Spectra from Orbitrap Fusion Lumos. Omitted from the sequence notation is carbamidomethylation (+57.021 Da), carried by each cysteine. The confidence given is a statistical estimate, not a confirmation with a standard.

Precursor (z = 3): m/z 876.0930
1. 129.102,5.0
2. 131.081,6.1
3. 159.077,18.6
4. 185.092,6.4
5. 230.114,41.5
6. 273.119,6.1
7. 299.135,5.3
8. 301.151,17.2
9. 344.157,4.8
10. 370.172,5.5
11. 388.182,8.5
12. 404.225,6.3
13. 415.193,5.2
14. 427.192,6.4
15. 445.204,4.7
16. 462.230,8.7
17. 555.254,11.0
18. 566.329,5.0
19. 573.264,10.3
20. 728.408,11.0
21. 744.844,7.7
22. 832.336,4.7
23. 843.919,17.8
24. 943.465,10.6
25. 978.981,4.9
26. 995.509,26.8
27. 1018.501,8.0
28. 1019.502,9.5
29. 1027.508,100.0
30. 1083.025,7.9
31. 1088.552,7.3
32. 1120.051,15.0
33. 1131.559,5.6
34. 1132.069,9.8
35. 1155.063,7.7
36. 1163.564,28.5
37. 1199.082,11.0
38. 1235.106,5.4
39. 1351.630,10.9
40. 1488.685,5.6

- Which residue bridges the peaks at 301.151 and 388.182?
  The gap amounts to 87.031; the matching residue is serine (S) at residue mass 87.032.

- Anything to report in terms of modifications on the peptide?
  Yes. Modification(s): oxidation on M20.

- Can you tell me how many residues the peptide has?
  Residue count: 27.

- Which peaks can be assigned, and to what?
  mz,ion
1027.508,y20^2
230.114,b3
995.509,y20-CH4SO^2
159.077,b2
301.151,b4
1120.051,y22^2
1199.082,y24^2
555.254,b7-H2O
728.408,y6
1351.630,y13
943.465,y18^2
573.264,b7
1019.502,y9
388.182,b5
1018.501,y20-H2O^2
1083.025,y21-NH3^2
744.844,y14^2
1155.063,y23-NH3^2
427.192,b6-H2O
185.092,int. SP
404.225,y3
131.081,a2
273.119,int. SGQ
1488.685,y14
370.172,b5-H2O
566.329,int. PAGQVL
978.981,y19^2
344.157,int. ASGQ
445.204,b6

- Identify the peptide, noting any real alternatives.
  SAAASGQPAGQVLHSTSGGM[+15.9949]SPQVQTR
Confidence in the match: 99%
Alternatives: none close

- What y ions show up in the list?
  y3, y6, y9, y13, y14, y18, y19, y20, y22 and y24.